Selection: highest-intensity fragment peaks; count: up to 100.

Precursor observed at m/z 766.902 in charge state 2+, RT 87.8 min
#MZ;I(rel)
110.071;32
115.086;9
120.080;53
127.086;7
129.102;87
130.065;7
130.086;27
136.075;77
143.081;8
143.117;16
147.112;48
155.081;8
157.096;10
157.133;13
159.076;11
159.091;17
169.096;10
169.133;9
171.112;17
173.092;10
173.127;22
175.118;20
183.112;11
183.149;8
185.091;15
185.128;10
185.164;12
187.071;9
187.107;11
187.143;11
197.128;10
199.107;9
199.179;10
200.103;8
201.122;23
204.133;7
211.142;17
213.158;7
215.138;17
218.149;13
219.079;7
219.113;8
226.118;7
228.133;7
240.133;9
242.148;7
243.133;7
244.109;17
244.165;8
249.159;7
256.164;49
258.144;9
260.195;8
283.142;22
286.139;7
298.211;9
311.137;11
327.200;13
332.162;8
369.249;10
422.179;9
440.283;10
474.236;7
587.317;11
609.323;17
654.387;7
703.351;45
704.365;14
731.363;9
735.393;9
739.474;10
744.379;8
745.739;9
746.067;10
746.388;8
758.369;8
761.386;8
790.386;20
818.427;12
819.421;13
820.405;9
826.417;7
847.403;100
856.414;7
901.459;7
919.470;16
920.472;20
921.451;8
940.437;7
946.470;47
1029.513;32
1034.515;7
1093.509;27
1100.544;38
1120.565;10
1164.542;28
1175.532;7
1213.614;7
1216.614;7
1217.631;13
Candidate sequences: {"AALLAM(+15.99)VGSPALC(+57.02)SR": "secure"}
Modified residues: oxidation on M6 and carbamidomethylation on C13; Theoretical neutral mass: 1531.7851 Da; Bond coverage: 10 of 14
Fragment annotation: 115.086 a2, 143.081 b2, 175.118 y1, 256.164 b3, 298.211 internal-ALL, 332.162 internal-LAM(+15.99), 369.249 b4, 422.179 y3, 440.283 b5, 587.317 b6, 703.351 y6, 790.386 y7, 847.403 y8, 946.470 y9, 1029.513 y10-CH4SO, 1093.509 y10, 1100.544 y11-CH4SO, 1164.542 y11

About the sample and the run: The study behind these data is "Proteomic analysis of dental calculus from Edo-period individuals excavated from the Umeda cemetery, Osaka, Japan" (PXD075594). Conditions of this sample: organism: Homo sapiens; material: dental calculus (archaeological). Digestion: trypsin. Spectra from Q Exactive Plus, fragmentation method HCD.